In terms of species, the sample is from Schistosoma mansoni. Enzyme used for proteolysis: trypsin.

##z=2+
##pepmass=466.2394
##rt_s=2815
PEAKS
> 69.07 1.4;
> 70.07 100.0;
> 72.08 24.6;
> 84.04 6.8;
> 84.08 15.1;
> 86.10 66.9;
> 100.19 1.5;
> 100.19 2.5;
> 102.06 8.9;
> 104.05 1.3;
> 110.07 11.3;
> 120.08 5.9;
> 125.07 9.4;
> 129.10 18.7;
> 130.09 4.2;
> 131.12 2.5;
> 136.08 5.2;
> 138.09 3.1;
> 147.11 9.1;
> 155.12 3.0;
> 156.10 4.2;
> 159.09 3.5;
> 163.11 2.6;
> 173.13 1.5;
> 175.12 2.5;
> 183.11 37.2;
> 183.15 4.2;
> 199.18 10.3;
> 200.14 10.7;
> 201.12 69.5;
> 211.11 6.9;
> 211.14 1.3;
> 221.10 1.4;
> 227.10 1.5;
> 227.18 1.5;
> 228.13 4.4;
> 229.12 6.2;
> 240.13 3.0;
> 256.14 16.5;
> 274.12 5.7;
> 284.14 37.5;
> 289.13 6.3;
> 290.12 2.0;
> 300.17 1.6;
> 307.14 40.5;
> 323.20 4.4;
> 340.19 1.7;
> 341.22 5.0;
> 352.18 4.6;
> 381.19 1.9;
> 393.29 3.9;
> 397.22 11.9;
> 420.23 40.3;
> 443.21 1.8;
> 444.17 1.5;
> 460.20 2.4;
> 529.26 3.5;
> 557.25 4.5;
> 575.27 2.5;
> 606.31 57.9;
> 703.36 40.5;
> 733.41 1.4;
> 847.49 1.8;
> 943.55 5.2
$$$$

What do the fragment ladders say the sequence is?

The precursor ion at m/z 466.2394 carries charge 2+, so its neutral mass is 930.464 Da.

y series, reading in from the C-terminus, initial value water plus a proton (19.018):
y1 147.11: +128.09 = K
y2 307.14: +160.03 = C(+57.02)
y3 420.23: +113.09 = L/I
y4 606.31: +186.08 = W
y5 703.36: +97.05 = P
From the last y ion to the whole peptide (MH+): 228.11 = a gap, perhaps D + L/I, or E + V, or M + P

Sequence with mass gaps: [228.11]PWLC(cam)K. L is written for L/I.

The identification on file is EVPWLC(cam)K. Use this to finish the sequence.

The gap of 228.11 is EV, calculated 228.111.
Its calculated mass is 930.463 Da, and the precursor gives 930.464.

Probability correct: 99%
Assigned peaks:
* 70.07 = imm. P
* 201.12 = a2
* 86.10 = imm. L/I
* 606.31 = y4
* 307.14 = y2
* 703.36 = y5
* 420.23 = y3
* 284.14 = internal-PW
* 72.08 = imm. V
* 129.10 = y1-H2O
* 256.14 = internal-PW-CO
* 84.08 = imm. K-NH3
* 397.22 = internal-PWL
* 147.11 = y1
* 102.06 = a1
* 211.11 = b2-H2O
* 84.04 = imm. E-H2O
* 289.13 = y2-H2O
* 229.12 = b2
* 274.12 = internal-LC(cam)
* 352.18 = y5++
* 557.25 = internal-PWLC(cam)
* 130.09 = y1-NH3
* 159.09 = imm. W
* 460.20 = internal-WLC(cam)
* 290.12 = y2-NH3
* 300.17 = internal-WL